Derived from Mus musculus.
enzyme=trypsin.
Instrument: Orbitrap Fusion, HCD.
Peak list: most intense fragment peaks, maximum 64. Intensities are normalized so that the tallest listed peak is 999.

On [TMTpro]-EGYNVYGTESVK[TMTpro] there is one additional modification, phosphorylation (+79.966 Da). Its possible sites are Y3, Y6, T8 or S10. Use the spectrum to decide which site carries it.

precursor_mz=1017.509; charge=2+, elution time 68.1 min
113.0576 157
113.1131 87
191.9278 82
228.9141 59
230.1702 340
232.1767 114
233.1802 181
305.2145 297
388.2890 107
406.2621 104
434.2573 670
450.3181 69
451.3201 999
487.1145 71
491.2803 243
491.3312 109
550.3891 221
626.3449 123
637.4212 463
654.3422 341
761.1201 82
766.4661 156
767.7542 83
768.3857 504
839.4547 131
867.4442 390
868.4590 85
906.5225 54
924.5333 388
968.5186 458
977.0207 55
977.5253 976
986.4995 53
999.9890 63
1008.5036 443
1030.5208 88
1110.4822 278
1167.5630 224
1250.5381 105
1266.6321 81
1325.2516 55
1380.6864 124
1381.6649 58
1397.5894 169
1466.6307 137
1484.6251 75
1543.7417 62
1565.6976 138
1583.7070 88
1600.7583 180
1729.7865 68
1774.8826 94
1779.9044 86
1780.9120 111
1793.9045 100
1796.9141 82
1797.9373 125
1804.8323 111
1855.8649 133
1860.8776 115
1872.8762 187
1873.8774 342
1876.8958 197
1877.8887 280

Fits Y6, not T8: y6 at 924.5333 and b6 at 1110.4822. b3 at 654.3422, b4 at 768.3857 and y7 at 1167.5630 can be explained by Y6 but not by Y3. Modification at Y6 explains y3 at 637.4212, y6 at 924.5333 and b6 at 1110.4822; modification at S10 does not. The peptide is [TMTpro]-EGYNVY[Phospho]GTESVK[TMTpro]; the site is Y6.

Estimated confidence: 99%
Assigned peaks:
  305.2145 tag ion
  406.2621 a1
  434.2573 b1
  451.3201 y1
  491.2803 b2
  550.3891 y2
  626.3449 a3
  637.4212 y3
  654.3422 b3
  766.4661 y4
  768.3857 b4
  906.5225 y6-H2O
  924.5333 y6
  968.5186 p-H3PO4²⁺
  1008.5036 p-H2O²⁺
  1110.4822 b6
  1167.5630 y7
  1250.5381 b8-H2O
  1266.6321 y8
  1380.6864 y9
  1397.5894 b9
  1466.6307 b10-H2O
  1484.6251 b10
  1543.7417 y10
  1565.6976 b11-H2O
  1583.7070 b11
  1600.7583 y11